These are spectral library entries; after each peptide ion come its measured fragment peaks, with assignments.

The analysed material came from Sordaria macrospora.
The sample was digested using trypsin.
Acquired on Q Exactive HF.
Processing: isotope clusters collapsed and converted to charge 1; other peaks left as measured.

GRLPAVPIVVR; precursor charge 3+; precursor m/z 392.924
<peaks>
[84.082] 5;
[86.097] 29 (immonium L/I);
[110.072] 3;
[120.081] 7;
[129.103] 6;
[130.087] 3;
[136.076] 6;
[147.113] 6;
[149.024] 26;
[167.034] 5;
[170.060] 6;
[171.150] 2 (internal VV-CO);
[175.119] 20 (y1);
[183.149] 26 (internal LP-CO);
[185.165] 3;
[197.103] 3 (b2-NH3);
[198.640] 2;
[199.144] 2 (internal VV);
[199.181] 3;
[201.123] 7;
[211.144] 13 (internal LP);
[214.131] 5 (b2);
[226.120] 3;
[241.148] 4;
[244.167] 3;
[257.161] 5 (y2-NH3);
[274.188] 5 (y2);
[283.693] 4;
[310.215] 6 (internal VPI);
[327.215] 8 (b3);
[356.229] 3 (y3-NH3);
[363.678] 5;
[373.256] 39 (y3);
[467.310] 28 (a5);
[486.341] 28 (y4);
[495.305] 69 (b5);
[566.378] 35 (a6);
[583.393] 100 (y5);
[594.374] 23 (b6);
[617.362] 2
</peaks>
How sure: 99%

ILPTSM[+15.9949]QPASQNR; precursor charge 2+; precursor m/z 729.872
<peaks>
[129.103] 2;
[171.113] 7 (internal PT-CO);
[175.119] 5 (y1);
[199.108] 8 (internal PT);
[199.181] 16 (a2);
[227.176] 8 (b2);
[235.075] 2 (internal SM[+15.9949]);
[268.129] 4 (internal PTS-H2O);
[275.171] 4;
[286.140] 2 (internal PTS);
[289.162] 3 (y2);
[363.133] 2 (internal SM[+15.9949]Q);
[386.205] 3;
[404.216] 3;
[417.221] 2 (y3);
[433.176] 4 (internal PTSM[+15.9949]);
[450.203] 4;
[497.237] 3;
[503.285] 3;
[504.252] 6 (y4);
[561.233] 7 (internal PTSM[+15.9949]Q);
[575.289] 2 (y5);
[655.316] 2 (y6-NH3);
[672.343] 56 (y6);
[673.830] 2;
[782.389] 2 (y7-H2O);
[783.387] 2;
[800.403] 13 (y7);
[883.442] 3 (y8-CH4SO);
[947.440] 5 (y8);
[970.470] 8 (y9-CH4SO);
[1034.469] 16 (y9);
[1071.510] 3;
[1135.517] 8 (y10);
[1145.505] 2;
[1151.553] 5;
[1168.571] 29 (y11-CH4SO);
[1196.544] 4;
[1214.551] 14 (y11-H2O);
[1232.571] 100 (y11)
</peaks>
How sure: 99%

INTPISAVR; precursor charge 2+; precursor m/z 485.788
<peaks>
[70.066] 13 (immonium P);
[72.082] 14 (immonium V);
[84.045] 9;
[84.082] 11;
[86.097] 100 (immonium L/I);
[120.081] 16;
[129.102] 17;
[136.076] 7;
[143.118] 12 (internal AV-CO);
[147.113] 9;
[171.077] 7;
[171.113] 7 (internal AV);
[175.119] 20 (y1);
[183.113] 7;
[189.088] 6;
[199.072] 6;
[211.108] 6 (b2-NH3);
[216.098] 8 (internal NT);
[227.176] 9;
[228.135] 30 (b2);
[258.157] 20;
[260.197] 17;
[322.155] 15;
[323.172] 6;
[329.183] 6 (b3);
[341.182] 14;
[373.181] 7;
[432.257] 19 (y4);
[437.183] 11;
[520.252] 17;
[545.342] 12 (y5);
[584.250] 22;
[642.395] 74 (y6);
[690.358] 7;
[725.431] 15 (y7-H2O);
[743.442] 18 (y7);
[839.473] 15 (y8-H2O);
[843.392] 16;
[857.487] 8 (y8);
[953.467] 11
</peaks>
How sure: 99%

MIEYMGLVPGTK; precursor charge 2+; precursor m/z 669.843
<peaks>
[104.053] 10 (immonium M);
[120.081] 37;
[129.103] 9 (y1-H2O);
[136.076] 33 (immonium Y);
[143.118] 4 (internal GL-CO);
[147.113] 7 (y1);
[159.092] 4;
[171.113] 4 (internal GL);
[172.116] 17;
[175.120] 7;
[199.181] 12;
[205.098] 5;
[214.155] 4;
[215.140] 5 (internal IE-CO);
[217.137] 78 (a2);
[227.177] 7;
[229.119] 4;
[233.165] 21;
[242.151] 4;
[243.134] 7 (internal IE);
[244.166] 6;
[245.132] 25 (b2);
[261.160] 27;
[265.118] 15 (internal EY-CO);
[277.155] 4;
[293.113] 20 (internal EY);
[294.180] 4;
[374.177] 20 (b3);
[384.226] 8 (y4-H2O);
[402.235] 100 (y4);
[408.141] 11;
[409.144] 17;
[501.306] 9 (y5);
[802.452] 10 (y8);
[839.428] 4;
[910.468] 4;
[927.530] 4;
[934.294] 9;
[965.515] 9 (y9);
[1094.553] 11 (y10)
</peaks>
How sure: 99%